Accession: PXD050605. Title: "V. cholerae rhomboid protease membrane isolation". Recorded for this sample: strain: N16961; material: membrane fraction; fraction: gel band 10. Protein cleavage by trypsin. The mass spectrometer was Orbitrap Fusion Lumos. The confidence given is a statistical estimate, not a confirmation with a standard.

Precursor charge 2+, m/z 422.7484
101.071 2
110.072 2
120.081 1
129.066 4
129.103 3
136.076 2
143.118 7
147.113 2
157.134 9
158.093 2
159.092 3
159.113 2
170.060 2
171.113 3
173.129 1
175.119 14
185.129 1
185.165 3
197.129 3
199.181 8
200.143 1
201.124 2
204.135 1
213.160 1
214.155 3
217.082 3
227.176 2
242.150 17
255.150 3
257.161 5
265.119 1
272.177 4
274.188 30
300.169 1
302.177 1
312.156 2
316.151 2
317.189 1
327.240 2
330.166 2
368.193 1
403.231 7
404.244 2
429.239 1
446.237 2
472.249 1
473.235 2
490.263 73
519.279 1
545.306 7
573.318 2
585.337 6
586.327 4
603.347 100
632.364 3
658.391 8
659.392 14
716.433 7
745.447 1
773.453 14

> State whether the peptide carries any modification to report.
No.

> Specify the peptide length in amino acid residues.
It contains 8 residues.

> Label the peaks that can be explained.
y5 = 603.347 | y4 = 490.263 | y2 = 274.188 | b3 = 242.150 | y7 = 773.453 | y1 = 175.119 | IL-CO internal = 199.181 | GI-CO internal = 143.118 | y3 = 403.231 | y6 = 716.433 | y5-H2O = 585.337 | y2-NH3 = 257.161 | b2 = 129.066 | a3 = 214.155 | SE internal = 217.082 | GI internal = 171.113 | IL internal = 227.176 | y1-NH3 = 158.093 | LS internal = 201.124 | y4-NH3 = 473.235 | SEV internal = 316.151 | LSE-H2O internal = 312.156 | LSE internal = 330.166 | a2 = 101.071 | y5 2+ = 302.177 | LS-CO internal = 173.129 | y4-H2O = 472.249

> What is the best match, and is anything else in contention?
AGILSEVR, 99%

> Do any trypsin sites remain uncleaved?
The peptide contains none.

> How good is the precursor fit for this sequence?
The calculated m/z equals 422.7480; accordingly, the error equals +1.0 ppm.

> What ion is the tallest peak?
You are looking at y5 at m/z 603.347, which corresponds to the last 5 residues (LSEVR), charge 1+.

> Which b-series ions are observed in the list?
b2 and b3.